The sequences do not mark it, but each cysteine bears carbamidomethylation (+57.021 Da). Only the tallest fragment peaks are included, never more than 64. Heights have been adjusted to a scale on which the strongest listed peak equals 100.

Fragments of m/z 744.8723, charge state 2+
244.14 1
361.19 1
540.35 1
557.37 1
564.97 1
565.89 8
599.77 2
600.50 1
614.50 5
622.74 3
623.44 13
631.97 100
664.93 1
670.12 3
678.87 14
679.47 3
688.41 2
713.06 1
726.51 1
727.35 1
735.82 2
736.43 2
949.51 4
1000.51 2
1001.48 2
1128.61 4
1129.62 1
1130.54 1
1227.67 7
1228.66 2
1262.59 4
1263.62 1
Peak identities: 361.19 y3 +VEN; 949.51 y8; 1262.59 y11 +PSE; 631.97 y11^2; 540.35 b5; 1000.51 b9; 1128.61 b10 +Q; 1227.67 b11 +V; 614.50 b11^2; 678.87 b12^2 +E; 622.74 y11-H2O^2; 1129.62 b10+i; 1228.66 b11+i; 1263.62 y11+i
Call: ILPSEGKM(+15.99)QQVEN (confidence 0.99)
PTMs: oxidation on M8
Molecular formula: C62H105N17O23S
Mass error: +0.7 ppm
Protein match: Plasma serine protease inhibitor (SERPINA5, P05154)
Location: 268-280

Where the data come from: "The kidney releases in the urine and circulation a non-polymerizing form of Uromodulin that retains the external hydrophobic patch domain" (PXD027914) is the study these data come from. The sample derives from Homo sapiens. Conditions of this sample: method: Orbitrap Fusion Lumos, chymotrypsin digest, CID. Proteolytic enzyme: chymotrypsin. Fragmentation was done with CID. Fragment masses are of low resolution, good to about 0.5 m/z.